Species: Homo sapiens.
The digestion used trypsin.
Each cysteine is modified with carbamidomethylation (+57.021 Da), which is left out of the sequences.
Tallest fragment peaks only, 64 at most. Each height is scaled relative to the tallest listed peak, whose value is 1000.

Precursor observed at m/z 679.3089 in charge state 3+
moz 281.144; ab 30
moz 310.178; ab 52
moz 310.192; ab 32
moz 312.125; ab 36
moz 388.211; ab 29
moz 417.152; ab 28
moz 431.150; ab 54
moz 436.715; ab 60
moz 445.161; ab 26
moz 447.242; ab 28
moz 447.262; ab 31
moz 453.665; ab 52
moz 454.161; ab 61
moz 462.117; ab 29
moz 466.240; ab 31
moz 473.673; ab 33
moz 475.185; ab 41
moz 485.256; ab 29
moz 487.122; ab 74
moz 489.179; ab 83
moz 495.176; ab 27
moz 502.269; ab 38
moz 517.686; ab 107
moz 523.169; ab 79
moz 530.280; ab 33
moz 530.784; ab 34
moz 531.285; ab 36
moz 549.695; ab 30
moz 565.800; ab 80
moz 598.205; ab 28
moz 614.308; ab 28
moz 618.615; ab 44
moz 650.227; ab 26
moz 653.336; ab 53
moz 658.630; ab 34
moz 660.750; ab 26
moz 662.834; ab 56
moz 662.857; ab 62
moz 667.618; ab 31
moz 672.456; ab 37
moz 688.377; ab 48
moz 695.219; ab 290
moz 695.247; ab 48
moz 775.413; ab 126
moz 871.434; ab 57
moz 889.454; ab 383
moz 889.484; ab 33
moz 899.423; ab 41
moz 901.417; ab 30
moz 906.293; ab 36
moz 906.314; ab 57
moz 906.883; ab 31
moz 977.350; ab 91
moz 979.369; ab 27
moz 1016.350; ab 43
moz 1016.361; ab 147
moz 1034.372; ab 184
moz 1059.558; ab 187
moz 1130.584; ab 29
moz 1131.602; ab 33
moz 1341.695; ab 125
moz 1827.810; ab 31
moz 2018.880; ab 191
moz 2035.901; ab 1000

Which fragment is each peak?
y2 +YK at 310.178, y3 +H at 447.242, y5 +QL at 688.377, y6 +S at 775.413, y6^2+ at 388.211, y7 +N at 889.454, y9 +GL at 1059.558, y9^2+ at 530.280, y10 +A at 1130.584, y10^2+ at 565.800, y12 +PN at 1341.695, y16 at 1827.810, b4 at 523.169, b6 +GD at 695.219, b8 +PN at 906.314, b8^2+ at 453.665, b9 +A at 977.350, b9^2+ at 489.179, b10 +G at 1034.372, b10^2+ at 517.686, y7-H2O at 871.434, y7-NH3^2+ at 436.715, y11-NH3^2+ at 614.308, y12-NH3^2+ at 662.834, b10-H2O at 1016.361, a4 at 495.176, precursor at 2035.901, internal-SQLH at 466.240, internal-AY[+79.9663]GD at 487.122, y9^2+ isotope at 530.784, y9^2+ 2nd isotope at 531.285

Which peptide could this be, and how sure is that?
{"AHAY[+79.9663]GDPNAGLNSQLHYK": 0.99}

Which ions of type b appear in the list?
b4, b6, b8, b9 and b10.

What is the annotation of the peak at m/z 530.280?
The ion at m/z 530.280 is y9^2+, corresponding to the last 9 residues (GLNSQLHYK), charge 2+.